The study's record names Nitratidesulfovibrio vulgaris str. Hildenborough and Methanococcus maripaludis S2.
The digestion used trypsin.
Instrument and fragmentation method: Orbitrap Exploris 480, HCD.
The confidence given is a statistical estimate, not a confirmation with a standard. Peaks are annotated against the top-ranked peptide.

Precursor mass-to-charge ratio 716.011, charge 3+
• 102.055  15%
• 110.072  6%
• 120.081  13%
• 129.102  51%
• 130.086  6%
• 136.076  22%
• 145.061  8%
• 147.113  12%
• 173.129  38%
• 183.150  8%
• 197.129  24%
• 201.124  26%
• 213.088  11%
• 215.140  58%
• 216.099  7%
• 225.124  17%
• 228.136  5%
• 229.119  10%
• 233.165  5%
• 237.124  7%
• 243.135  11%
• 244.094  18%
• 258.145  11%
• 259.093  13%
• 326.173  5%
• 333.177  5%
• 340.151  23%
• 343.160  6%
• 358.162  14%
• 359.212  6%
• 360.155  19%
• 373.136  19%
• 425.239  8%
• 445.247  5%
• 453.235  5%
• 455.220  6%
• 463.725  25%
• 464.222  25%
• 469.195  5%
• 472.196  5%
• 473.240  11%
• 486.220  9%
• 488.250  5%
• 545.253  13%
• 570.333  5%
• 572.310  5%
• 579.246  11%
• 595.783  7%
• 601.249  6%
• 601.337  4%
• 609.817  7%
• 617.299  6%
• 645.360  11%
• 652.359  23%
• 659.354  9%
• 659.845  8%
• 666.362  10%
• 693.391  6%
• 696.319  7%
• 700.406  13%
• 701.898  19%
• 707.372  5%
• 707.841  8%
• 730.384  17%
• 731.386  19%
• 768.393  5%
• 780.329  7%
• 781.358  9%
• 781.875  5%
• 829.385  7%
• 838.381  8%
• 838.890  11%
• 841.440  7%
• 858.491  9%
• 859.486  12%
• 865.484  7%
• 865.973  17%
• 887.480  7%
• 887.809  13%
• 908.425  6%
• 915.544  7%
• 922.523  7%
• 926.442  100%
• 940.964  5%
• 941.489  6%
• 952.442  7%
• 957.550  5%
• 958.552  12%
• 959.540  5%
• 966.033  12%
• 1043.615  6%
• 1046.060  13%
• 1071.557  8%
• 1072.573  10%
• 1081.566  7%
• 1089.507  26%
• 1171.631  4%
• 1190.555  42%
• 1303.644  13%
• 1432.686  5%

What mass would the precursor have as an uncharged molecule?
Multiplying (m/z − 1.00728) by 3 gives a neutral mass of 2145.011 Da.

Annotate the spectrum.
147.11 y1, 333.18 y3, 464.22 y4, 579.25 y5, 829.39 y7, 926.44 y8, 463.73 y8(2+), 1089.51 y9, 545.25 y9(2+), 1190.56 y10, 595.78 y10(2+), 1303.64 y11, 1432.69 y12, 781.36 y13(2+), 838.38 y14(2+), 952.44 y16(2+), 243.14 b2, 358.16 b3, 129.10 y1-H2O, 130.09 y1-NH3, 258.15 y2-H2O, 908.43 y8-H2O, 707.84 y12-H2O(2+), 225.12 b2-H2O, 340.15 b3-H2O, 453.24 b4-H2O, 696.32 b6-H2O, 102.06 a1, 215.14 a2, 201.12 int(LD-CO), 216.10 int(NE-CO), 228.14 int(LN), 229.12 int(LD), 244.09 int(NE), 259.09 int(EE), 343.16 int(DLN), 373.14 int(NEE), 486.22 int(LNEE), 110.07 immonium H, 136.08 immonium Y, 838.89 y14(2+) M+1

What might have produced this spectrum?
ELDLNEEITYPIHDMGEK (confidence 99%)

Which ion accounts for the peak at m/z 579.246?
You are looking at y5 at m/z 579.246, which corresponds to the last 5 residues (DMGEK), charge 1+.